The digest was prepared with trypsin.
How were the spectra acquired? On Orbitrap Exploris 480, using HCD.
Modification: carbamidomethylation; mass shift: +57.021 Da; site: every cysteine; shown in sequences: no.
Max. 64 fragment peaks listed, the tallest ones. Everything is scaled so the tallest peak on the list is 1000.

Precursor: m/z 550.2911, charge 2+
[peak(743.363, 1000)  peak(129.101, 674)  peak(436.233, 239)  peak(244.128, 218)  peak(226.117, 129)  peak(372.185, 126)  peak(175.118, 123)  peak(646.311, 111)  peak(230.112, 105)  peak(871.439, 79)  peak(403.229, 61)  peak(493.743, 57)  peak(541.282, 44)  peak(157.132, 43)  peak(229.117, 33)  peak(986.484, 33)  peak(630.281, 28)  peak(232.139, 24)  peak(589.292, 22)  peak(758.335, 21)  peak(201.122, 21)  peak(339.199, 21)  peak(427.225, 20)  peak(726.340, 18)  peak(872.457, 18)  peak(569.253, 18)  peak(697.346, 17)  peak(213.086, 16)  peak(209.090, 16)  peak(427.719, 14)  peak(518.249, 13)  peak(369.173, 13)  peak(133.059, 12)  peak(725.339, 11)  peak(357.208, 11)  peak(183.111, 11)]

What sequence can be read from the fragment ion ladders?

Neutral precursor mass: 1098.568 Da, from m/z 550.2911 at charge 2+.

y series, C-terminal residue first, counted from water plus a proton (19.018):
y1 175.118: +156.100 = R
y3 403.229: +228.111 = a gap that could be D + L/I, or E + V, or M + P
y4 518.249: +115.020 = D
y5 589.292: +71.043 = A
y6 646.311: +57.019 = G
y7 743.363: +97.052 = P
y9 986.484: +243.121 = a gap that could be D + K, or R + S
Remainder from the last y ion to MH+: 113.09 = L/I

b series, read from the N-terminus, starting from a proton (1.007):
b2 229.117: +228.110 = a gap that could be D + L/I, or E + V, or M + P
b3 357.208: +128.091 = K
b? 697.346: +340.138 = an unassigned stretch
Remaining mass between the last b ion and MH+ - H2O: 384.22 = an unassigned stretch

From b 229.117, y 986.484 and the neutral mass: 115.02 = D

Partial sequence: LDKPGAD(228.111 Da)R. Mass does not tell L from I, so L stands for either.

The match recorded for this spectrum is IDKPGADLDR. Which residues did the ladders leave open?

Gap 228.111 -> LD (228.111)
Its calculated mass is 1098.567 Da, and the precursor gives 1098.568.

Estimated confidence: high
Labelled peaks: y(1) = 175.118, a(2) = 201.122, int(PGA) = 226.117, b(2) = 229.117, int(DK) = 244.128, b(3)-H2O = 339.199, b(3) = 357.208, y(7)++ = 372.185, y(3) = 403.229, y(8)-H2O++ = 427.225, y(8)-NH3++ = 427.719, y(8)++ = 436.233, y(9)++ = 493.743, y(4) = 518.249, precursor-H2O++ = 541.282, int(PGADLD) = 569.253, y(5) = 589.292, y(6) = 646.311, b(7) = 697.346, y(7)-NH3 = 726.340, y(7) = 743.363, y(9) = 986.484